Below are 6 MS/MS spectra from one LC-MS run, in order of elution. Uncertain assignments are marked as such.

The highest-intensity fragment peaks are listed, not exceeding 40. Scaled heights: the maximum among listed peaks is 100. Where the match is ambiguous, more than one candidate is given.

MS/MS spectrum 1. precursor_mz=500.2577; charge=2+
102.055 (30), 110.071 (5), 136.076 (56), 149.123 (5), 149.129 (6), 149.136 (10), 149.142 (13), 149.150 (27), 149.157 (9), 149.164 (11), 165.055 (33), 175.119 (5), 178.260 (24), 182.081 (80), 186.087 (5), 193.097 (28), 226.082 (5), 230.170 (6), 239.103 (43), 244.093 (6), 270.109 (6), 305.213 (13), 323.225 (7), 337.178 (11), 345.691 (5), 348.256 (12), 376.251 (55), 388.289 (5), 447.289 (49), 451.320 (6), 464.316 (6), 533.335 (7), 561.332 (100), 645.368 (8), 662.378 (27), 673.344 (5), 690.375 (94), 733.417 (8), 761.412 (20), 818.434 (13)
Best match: [+304.2071]-AANEAGY (0.99)
Ions assigned: 102.055 -> imm(E); 136.076 -> imm(Y); 182.081 -> y1; 186.087 -> internal AN; 226.082 -> internal NE-H2O; 239.103 -> y2; 244.093 -> internal NE; 305.213 -> tag ion; 348.256 -> a1; 376.251 -> b1; 447.289 -> b2; 533.335 -> a3; 561.332 -> b3; 662.378 -> a4; 673.344 -> b4-NH3; 690.375 -> b4; 733.417 -> a5; 761.412 -> b5; 818.434 -> b6

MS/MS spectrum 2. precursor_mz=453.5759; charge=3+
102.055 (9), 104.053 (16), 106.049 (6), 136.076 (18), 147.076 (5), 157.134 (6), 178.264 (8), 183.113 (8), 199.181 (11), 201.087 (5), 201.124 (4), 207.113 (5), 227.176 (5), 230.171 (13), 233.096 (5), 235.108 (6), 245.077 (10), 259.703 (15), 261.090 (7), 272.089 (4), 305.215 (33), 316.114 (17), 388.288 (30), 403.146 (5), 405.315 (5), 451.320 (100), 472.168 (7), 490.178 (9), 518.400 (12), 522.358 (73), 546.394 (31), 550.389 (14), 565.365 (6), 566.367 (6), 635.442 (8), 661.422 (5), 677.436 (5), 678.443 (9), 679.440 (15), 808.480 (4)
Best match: SSDEAYAIAK[+304.2071] (0.80)
Ions assigned: 102.055 -> imm(E); 136.076 -> imm(Y); 147.076 -> a2; 272.089 -> b3-H2O; 305.215 -> tag ion; 316.114 -> internal DEA; 403.146 -> internal SDEA; 451.320 -> y1; 472.168 -> b5-H2O; 490.178 -> b5; 522.358 -> y2; 635.442 -> y3

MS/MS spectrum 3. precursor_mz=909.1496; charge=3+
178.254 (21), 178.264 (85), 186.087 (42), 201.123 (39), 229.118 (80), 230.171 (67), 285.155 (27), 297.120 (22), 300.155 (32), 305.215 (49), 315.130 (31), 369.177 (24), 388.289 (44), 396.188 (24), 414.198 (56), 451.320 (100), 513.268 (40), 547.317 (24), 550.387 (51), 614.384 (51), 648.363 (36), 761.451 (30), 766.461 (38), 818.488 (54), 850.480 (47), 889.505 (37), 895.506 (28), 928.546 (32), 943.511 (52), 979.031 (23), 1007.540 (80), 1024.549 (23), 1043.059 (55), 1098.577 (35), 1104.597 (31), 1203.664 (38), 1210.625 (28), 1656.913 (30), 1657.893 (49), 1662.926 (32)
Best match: VEANVQAGAGEGK[+304.2071]WEESEVK[+304.2071] (0.99)
Ions assigned: 186.087 -> internal AN; 201.123 -> a2; 229.118 -> b2; 285.155 -> internal ANV; 297.120 -> internal EAN-H2O; 300.155 -> b3; 305.215 -> tag ion; 315.130 -> internal EAN; 396.188 -> b4-H2O; 414.198 -> b4; 451.320 -> y1; 513.268 -> b5; 550.387 -> y2; 766.461 -> y4; 850.480 -> y9²⁺; 895.506 -> y5; 943.511 -> y11²⁺; 979.031 -> y12²⁺; 1007.540 -> y13²⁺; 1024.549 -> y6; 1043.059 -> y14²⁺; 1098.577 -> y15-NH3²⁺; 1210.625 -> y7

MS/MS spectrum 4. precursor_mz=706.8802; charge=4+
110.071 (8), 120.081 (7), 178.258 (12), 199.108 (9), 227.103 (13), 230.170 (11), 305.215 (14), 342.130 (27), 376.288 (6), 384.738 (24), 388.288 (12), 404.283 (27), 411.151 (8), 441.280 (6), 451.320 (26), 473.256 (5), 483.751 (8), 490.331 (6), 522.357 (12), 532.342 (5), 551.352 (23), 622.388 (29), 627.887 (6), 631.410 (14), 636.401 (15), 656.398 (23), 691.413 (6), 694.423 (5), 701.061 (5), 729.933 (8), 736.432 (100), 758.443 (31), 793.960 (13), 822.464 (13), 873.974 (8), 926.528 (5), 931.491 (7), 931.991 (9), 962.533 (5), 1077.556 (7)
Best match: [+304.2071]-VFANPEDC[+57.0215]AGFGK[+304.2071]GENAK[+304.2071] at M+1 (0.99)
Ions assigned: 120.081 -> imm(F); 199.108 -> internal PE-CO; 227.103 -> internal PE; 305.215 -> tag ion; 342.130 -> internal PED; 376.288 -> a1; 404.283 -> b1; 451.320 -> y1; 490.331 -> internal GK[+304.2071]; 522.357 -> y2; 551.352 -> b2; 622.388 -> b3; 627.887 -> y6²⁺; 636.401 -> y3; 656.398 -> y7²⁺; 694.423 -> internal GFGK[+304.2071]; 729.933 -> y8²⁺; 736.432 -> b4; 758.443 -> y9²⁺; 793.960 -> y10²⁺; 822.464 -> y5; 873.974 -> y11²⁺; 931.491 -> y12²⁺; 931.991 -> y12²⁺ isotope; 962.533 -> b6; 1077.556 -> b7

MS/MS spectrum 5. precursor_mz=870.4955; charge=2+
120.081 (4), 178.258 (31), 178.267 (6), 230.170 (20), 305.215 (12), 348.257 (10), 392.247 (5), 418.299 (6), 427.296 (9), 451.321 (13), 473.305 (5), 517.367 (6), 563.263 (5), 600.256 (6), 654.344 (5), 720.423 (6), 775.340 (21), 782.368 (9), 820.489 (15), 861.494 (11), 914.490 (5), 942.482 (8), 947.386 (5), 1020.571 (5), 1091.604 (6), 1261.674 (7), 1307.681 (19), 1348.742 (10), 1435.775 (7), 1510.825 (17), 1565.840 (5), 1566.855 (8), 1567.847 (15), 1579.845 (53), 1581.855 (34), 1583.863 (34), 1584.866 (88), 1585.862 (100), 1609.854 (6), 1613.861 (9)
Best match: [+304.2071]-SGSLAAESIFK[+304.2071] + a sodium ion in place of a proton (+21.982 Da) (site open) (0.40)
Ions assigned: 120.081 -> imm(F); 305.215 -> tag ion; 392.247 -> b1; 451.321 -> y1; 720.423 -> b5; 861.494 -> precursor-H2O²⁺; 914.490 -> a7; 942.482 -> b7; 1020.571 -> y6; 1091.604 -> y7; 1348.742 -> y10

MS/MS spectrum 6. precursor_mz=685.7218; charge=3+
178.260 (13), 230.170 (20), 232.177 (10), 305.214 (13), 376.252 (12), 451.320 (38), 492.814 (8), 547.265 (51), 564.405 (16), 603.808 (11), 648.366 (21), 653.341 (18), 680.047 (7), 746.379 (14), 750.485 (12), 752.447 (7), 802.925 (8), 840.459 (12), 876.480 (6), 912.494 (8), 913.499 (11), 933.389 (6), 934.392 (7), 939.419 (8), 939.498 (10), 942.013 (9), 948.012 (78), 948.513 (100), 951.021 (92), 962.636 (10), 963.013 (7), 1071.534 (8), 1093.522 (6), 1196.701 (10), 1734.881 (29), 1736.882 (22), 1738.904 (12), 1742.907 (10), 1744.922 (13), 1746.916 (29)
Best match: [+304.2071]-ATGNPNPDIVWLK[+304.2071] with a sodium ion in place of a proton (+21.982 Da); the site is not settled (0.90)
Ions assigned: 305.214 -> tag ion; 376.252 -> b1; 451.320 -> y1; 564.405 -> y2; 648.366 -> b4; 680.047 -> precursor-NH3³⁺; 750.485 -> y3; 840.459 -> y12²⁺; 962.636 -> y5; 1093.522 -> b8; 1196.701 -> y7

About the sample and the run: Sample organism: Mus musculus. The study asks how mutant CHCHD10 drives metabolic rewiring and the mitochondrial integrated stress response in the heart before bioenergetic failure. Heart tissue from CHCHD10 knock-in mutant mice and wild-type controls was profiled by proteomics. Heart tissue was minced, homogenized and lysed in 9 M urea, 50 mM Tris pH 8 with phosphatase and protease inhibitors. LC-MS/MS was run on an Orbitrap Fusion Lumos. The sample: material: heart. Digested with trypsin. Instrument used: Orbitrap Fusion Lumos. Fragmentation used: HCD.